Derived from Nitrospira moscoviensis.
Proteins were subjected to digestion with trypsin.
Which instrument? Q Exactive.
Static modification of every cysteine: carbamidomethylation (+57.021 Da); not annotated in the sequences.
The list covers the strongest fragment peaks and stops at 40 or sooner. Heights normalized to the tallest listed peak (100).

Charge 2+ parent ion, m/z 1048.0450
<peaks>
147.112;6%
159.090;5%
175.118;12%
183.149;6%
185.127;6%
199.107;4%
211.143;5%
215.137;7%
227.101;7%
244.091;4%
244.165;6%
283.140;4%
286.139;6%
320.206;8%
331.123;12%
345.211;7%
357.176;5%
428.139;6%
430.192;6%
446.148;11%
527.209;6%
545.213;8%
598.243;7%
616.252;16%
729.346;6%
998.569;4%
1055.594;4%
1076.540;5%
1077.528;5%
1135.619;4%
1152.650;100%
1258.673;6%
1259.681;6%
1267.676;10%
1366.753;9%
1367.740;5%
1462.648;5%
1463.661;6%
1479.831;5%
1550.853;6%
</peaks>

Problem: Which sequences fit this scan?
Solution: DSGADVAIVDPGPLGGLCILR
Est. probability: 99%
Alternatives: none

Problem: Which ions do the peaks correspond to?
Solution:
ion	m/z
y1	175.118
internal-PL-CO	183.149
internal-AI	185.127
internal-PL	211.143
internal-GAD	244.091
internal-ADV	286.139
b4	331.123
internal-ADVA	357.176
b5-H2O	428.139
b5	446.148
b6-H2O	527.209
b6	545.213
b7-H2O	598.243
b7	616.252
b8	729.346
y9	998.569
y10	1055.594
y11-NH3	1135.619
y11	1152.650
y12	1267.676
y13	1366.753
y14	1479.831
y15	1550.853

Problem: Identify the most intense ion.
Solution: The signal at m/z 1152.650 is annotated y11: the last 11 residues (PGPLGGLCILR), charge 1+.

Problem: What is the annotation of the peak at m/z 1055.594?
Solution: The annotation at m/z 1055.594 is y10, which stands for the last 10 residues (GPLGGLCILR), charge 1+.